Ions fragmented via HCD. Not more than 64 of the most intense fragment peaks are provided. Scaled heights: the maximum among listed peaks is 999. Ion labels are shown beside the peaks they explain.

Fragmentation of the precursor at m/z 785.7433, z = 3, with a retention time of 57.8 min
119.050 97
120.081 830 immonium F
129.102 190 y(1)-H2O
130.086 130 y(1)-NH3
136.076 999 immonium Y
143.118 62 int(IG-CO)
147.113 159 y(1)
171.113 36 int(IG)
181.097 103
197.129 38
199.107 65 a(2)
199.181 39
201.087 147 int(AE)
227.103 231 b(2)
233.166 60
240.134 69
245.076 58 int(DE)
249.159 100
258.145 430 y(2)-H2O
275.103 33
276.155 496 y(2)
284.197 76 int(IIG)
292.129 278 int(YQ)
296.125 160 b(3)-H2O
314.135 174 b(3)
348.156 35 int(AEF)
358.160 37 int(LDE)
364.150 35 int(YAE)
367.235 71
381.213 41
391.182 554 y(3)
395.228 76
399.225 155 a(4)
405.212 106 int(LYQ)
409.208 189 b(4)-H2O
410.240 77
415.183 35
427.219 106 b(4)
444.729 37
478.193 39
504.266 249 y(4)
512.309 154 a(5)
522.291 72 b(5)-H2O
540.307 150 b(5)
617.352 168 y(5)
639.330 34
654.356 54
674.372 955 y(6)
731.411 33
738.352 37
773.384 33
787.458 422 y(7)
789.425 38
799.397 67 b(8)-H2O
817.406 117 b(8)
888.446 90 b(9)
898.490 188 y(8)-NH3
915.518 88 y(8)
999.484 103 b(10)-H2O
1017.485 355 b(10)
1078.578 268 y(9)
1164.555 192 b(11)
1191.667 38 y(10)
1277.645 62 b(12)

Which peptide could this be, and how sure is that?
PESIIGGYAEFLYQIGLLDEK, 99%

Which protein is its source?
Probable serine carboxypeptidase CPVL (CPVL, Q9H3G5), residues 242 to 262.